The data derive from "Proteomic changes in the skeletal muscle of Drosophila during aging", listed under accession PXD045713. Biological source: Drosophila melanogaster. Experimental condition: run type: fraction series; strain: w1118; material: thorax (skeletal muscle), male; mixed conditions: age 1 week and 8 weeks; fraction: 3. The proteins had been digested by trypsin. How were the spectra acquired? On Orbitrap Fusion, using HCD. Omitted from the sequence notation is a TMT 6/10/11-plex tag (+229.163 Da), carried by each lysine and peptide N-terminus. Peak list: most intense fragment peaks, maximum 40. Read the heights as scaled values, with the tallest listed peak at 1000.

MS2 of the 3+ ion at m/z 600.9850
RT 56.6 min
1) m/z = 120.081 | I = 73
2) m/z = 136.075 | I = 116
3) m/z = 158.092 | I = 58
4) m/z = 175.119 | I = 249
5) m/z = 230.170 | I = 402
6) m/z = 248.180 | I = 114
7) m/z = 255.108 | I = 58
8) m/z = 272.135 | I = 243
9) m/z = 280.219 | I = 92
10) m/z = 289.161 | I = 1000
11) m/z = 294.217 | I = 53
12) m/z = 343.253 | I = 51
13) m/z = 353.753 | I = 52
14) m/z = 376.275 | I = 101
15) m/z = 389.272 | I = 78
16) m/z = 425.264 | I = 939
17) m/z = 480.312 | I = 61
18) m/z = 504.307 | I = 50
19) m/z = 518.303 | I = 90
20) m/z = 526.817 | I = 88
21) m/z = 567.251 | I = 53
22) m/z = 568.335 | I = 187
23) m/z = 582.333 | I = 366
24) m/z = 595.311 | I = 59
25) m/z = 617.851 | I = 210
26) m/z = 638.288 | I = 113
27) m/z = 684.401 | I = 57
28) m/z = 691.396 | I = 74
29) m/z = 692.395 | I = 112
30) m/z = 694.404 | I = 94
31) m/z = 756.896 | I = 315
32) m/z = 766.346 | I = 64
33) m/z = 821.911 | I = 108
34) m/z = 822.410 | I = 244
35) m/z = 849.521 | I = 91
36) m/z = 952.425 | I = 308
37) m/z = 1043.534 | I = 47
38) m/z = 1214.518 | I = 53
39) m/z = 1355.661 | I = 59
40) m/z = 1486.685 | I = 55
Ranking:
#1 KFDWQAYDNR: firm
Share of listed intensity explained: 73%
Bonds covered: 7 of 9
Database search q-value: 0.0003
Order not shown by the fragments: F2-D3, Y7-D8
Matched peaks: imm. F 120.081; imm. Y 136.075; y(1)-NH3 158.092; y(1) 175.119; whole tag 230.170; y(2)-NH3 272.135; y(2) 289.161; b(1)^2 294.217; b(3)^2 425.264; b(4)^2 518.303; y(4) 567.251; b(5)^2 582.333; precursor-NH3^3 595.311; b(6)^2 617.851; y(5) 638.288; b(8)^2 756.896; y(6) 766.346; b(3) 849.521; y(7) 952.425; y(9) 1214.518